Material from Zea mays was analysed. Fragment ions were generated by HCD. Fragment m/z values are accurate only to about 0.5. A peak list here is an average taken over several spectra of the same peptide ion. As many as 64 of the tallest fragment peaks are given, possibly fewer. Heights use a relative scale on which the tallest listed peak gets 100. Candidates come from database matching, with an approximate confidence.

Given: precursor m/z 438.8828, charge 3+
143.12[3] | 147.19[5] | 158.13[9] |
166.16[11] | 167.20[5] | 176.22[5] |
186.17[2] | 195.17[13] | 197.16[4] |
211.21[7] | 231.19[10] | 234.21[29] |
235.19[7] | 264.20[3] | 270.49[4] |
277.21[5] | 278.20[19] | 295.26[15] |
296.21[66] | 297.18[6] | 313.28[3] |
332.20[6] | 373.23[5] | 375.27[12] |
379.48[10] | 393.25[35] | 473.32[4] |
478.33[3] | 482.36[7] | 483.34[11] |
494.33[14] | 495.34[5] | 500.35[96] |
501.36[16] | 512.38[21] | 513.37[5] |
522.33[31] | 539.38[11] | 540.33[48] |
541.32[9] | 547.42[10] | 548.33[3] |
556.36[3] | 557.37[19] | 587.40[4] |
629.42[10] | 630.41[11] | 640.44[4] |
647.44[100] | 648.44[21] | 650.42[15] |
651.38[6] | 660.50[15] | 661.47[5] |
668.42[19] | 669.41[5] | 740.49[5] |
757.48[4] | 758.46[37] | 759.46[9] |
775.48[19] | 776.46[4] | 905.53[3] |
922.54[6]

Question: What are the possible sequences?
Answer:
1. HTGPFQFSTHR, probability 0.99

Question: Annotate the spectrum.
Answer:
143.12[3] [?] | 147.19[5] [?] | 158.13[9] [y1-NH3+] |
166.16[11] [?] | 167.20[5] [?] | 176.22[5] [?] |
186.17[2] [?] | 195.17[13] [?] | 197.16[4] [b4++] |
211.21[7] [a2+] | 231.19[10] [?] | 234.21[29] [?] |
235.19[7] [?] | 264.20[3] [?] | 270.49[4] [?] |
277.21[5] [?] | 278.20[19] [b3-H2O+] | 295.26[15] [y2-NH3+] |
296.21[66] [b3+] | 297.18[6] [?] | 313.28[3] [?] |
332.20[6] [?] | 373.23[5] [?] | 375.27[12] [b4-H2O+] |
379.48[10] [y6-H2O++] | 393.25[35] [b4+] | 473.32[4] [?] |
478.33[3] [?] | 482.36[7] [y4-H2O+] | 483.34[11] [y4-NH3+] |
494.33[14] [?] | 495.34[5] [?] | 500.35[96] [y4+] |
501.36[16] [y4+ 13C] | 512.38[21] [?] | 513.37[5] [?] |
522.33[31] [b5-H2O+] | 539.38[11] [?] | 540.33[48] [b5+] |
541.32[9] [b5+ 13C] | 547.42[10] [?] | 548.33[3] [?] |
556.36[3] [?] | 557.37[19] [?] | 587.40[4] [?] |
629.42[10] [y5-H2O+] | 630.41[11] [y5-NH3+] | 640.44[4] [?] |
647.44[100] [y5+] | 648.44[21] [y5+ 13C] | 650.42[15] [b6-H2O+] |
651.38[6] [?] | 660.50[15] [?] | 661.47[5] [?] |
668.42[19] [b6+] | 669.41[5] [b6+ 13C] | 740.49[5] [?] |
757.48[4] [y6-H2O+] | 758.46[37] [y6-NH3+] | 759.46[9] [y6-NH3+ 13C] |
775.48[19] [y6+] | 776.46[4] [y6+ 13C] | 905.53[3] [y7-NH3+] |
922.54[6] [y7+]